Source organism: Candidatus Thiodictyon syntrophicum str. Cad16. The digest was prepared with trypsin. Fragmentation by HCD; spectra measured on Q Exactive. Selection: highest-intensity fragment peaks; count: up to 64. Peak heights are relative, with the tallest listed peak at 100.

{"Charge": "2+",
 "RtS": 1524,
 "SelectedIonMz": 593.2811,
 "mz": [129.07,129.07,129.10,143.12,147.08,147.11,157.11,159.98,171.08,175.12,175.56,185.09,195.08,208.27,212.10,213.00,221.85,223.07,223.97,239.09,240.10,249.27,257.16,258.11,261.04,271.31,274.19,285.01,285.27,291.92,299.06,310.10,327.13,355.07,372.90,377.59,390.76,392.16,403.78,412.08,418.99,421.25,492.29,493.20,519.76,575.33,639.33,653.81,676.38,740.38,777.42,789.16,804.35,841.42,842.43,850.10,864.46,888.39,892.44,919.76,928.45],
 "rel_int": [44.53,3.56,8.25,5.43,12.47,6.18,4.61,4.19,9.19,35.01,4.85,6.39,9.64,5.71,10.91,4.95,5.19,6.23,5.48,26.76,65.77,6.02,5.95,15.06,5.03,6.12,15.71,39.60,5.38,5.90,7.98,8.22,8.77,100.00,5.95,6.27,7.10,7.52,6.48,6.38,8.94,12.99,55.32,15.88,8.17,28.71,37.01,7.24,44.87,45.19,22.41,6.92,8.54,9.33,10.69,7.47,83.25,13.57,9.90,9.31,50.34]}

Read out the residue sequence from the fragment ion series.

The neutral mass calculated from the precursor m/z 593.2811 and charge 2+ is 1184.548 Da.

The y ladder begins at 19.018 (water plus a proton) and is read from the C-terminus:
y1 175.12: +156.10 = R
y2 274.19: +99.07 = V
y3 421.25: +147.06 = F
y4 492.29: +71.04 = A
y5 639.33: +147.04 = M(+15.99)
y6 740.38: +101.05 = T
y7 841.42: +101.04 = T
y8 928.45: +87.03 = S
Whole peptide (MH+) minus the last y ion: 257.10 = possibly A + W, or E + Q

Sequence with mass gaps: <gap 257.10>STTM(+15.99)AFVR.

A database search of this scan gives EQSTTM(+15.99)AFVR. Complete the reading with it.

257.10: EQ, 257.101 by calculation
Its calculated mass is 1184.550 Da, and the precursor gives 1184.548.

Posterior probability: 99%
Assignments: y1 = 175.12; y2 = 274.19; y3 = 421.25; y4 = 492.29; y5 = 639.33; y6 = 740.38; y7 = 841.42; y8 = 928.45; b2 = 258.11; y1-H2O = 157.11; y2-NH3 = 257.16; y5-CH4SO = 575.33; y6-CH4SO = 676.38; y7-CH4SO = 777.42; y8-CH4SO = 864.46; y9-H2O^2 = 519.76; b2-H2O = 240.10; b3-H2O = 327.13